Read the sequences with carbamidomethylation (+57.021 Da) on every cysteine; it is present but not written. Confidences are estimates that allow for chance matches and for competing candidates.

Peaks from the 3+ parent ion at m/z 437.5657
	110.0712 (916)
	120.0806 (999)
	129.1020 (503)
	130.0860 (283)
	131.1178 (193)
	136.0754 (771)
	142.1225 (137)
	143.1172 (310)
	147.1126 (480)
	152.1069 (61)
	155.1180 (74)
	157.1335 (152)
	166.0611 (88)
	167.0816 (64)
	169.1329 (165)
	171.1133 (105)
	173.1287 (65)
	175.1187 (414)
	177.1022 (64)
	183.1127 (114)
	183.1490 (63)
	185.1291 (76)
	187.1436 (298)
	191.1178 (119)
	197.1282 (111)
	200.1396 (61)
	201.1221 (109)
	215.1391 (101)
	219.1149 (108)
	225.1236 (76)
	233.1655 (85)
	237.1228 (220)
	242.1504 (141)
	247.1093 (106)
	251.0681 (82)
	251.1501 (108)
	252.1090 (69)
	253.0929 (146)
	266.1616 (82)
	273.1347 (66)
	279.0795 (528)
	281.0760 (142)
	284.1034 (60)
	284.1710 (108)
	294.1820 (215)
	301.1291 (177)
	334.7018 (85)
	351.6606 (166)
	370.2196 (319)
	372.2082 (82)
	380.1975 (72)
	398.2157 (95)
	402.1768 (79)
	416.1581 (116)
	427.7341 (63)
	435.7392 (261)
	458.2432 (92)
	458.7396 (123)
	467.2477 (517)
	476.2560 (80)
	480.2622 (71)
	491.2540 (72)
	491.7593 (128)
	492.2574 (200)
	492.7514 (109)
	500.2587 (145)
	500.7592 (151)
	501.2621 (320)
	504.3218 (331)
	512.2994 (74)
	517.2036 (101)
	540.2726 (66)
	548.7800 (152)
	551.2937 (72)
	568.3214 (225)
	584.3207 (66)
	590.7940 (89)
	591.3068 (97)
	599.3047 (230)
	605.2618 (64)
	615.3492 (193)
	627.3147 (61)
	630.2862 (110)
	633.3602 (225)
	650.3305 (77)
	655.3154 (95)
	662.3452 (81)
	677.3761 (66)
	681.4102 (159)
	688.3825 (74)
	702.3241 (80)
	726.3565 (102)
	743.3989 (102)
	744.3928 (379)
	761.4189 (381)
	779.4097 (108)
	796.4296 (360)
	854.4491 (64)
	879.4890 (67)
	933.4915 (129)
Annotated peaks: y1 at 147.1126, y2 at 284.1710, y3 at 398.2157, y5 at 568.3214, y6 at 681.4102, y7 at 796.4296, y8 at 933.4915, y8 2+ at 467.2477, y9 2+ at 548.7800, y10 2+ at 599.3047, b2 at 215.1391, b5 at 630.2862, y1-H2O at 129.1020, y1-NH3 at 130.0860, y2-H2O at 266.1616, y5-NH3 at 551.2937, y7-NH3 at 779.4097, y8-H2O 2+ at 458.2432, y8-NH3 2+ at 458.7396, y9-NH3 2+ at 540.2726, y10-NH3 2+ at 590.7940, b2-H2O at 197.1282, a2 at 187.1436, internal-TYH at 402.1768, internal-YHD at 416.1581, internal-TYHD at 517.2036, imm. H at 110.0712, imm. Y at 136.0754
Candidate: LTYHDIGLNHK [secure]
Monoisotopic mass: 1309.6779 Da; Precursor error: -2.0 ppm; Share of listed intensity explained: 38%; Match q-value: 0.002; Measured neutral mass: 1309.675 Da; Peptide ends: one end was not made by the enzyme

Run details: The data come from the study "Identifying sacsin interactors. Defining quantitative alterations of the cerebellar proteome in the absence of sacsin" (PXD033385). Organisms in this study: Homo sapiens and Mus musculus. Recorded for this sample: strain: C57BL/6; material: cerebellum; genotype: Sacs knockout; extract: whole tissue lysate (8 M urea); method: Orbitrap Exploris 480. The digesting enzyme was trypsin. The peptide ions were fragmented by HCD.